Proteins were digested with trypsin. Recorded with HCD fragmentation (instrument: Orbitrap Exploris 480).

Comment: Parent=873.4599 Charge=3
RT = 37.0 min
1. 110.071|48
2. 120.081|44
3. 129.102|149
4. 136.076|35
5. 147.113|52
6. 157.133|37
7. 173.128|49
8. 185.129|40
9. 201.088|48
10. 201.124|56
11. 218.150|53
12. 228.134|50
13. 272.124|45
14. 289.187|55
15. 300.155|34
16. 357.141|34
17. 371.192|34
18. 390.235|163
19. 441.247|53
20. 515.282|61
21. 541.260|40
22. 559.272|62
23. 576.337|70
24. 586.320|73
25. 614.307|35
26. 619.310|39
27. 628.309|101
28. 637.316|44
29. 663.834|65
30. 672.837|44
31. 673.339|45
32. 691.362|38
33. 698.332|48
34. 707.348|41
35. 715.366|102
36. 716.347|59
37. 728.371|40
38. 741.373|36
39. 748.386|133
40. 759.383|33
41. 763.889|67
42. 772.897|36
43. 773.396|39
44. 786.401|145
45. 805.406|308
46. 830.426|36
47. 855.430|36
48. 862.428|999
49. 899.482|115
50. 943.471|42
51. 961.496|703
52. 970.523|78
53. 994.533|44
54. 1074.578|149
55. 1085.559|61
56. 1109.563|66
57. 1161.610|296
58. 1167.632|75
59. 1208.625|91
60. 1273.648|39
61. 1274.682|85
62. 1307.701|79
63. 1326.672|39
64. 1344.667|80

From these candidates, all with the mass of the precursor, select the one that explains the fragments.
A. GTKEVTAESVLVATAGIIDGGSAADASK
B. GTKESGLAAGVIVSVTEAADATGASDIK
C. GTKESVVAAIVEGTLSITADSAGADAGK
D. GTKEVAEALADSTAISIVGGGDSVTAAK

Candidate D, GTKEVAEALADSTAISIVGGGDSVTAAK. The b and y ions that match come to 2 for A, 3 for B, 1 for C and 23 for D.

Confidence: firm
Fragment matches: 147.113 is y1; 218.150 is y2; 289.187 is y3; 390.235 is y4; 576.337 is y6; 691.362 is y7; 748.386 is y8; 805.406 is y9; 862.428 is y10; 961.496 is y11; 1074.578 is y12; 1161.610 is y13; 515.282 is b5; 586.320 is b6; 715.366 is b7; 786.401 is b8; 899.482 is b9; 970.523 is b10; 1085.559 is b11; 637.316 is b13²⁺; 1344.667 is b14; 672.837 is b14²⁺; 772.897 is b16²⁺; 129.102 is y1-H2O; 201.124 is y2-NH3; 698.332 is b7-NH3; 441.247 is b9-H2O²⁺; 628.309 is b13-H2O²⁺; 663.834 is b14-H2O²⁺; 763.889 is b16-H2O²⁺; 157.133 is int AL-CO; 185.129 is int AL; 201.088 is int AE; 272.124 is int AEA; 300.155 is int EVA; 371.192 is int VAEA; 673.339 is b14²⁺ M+1; 773.396 is b16²⁺ M+1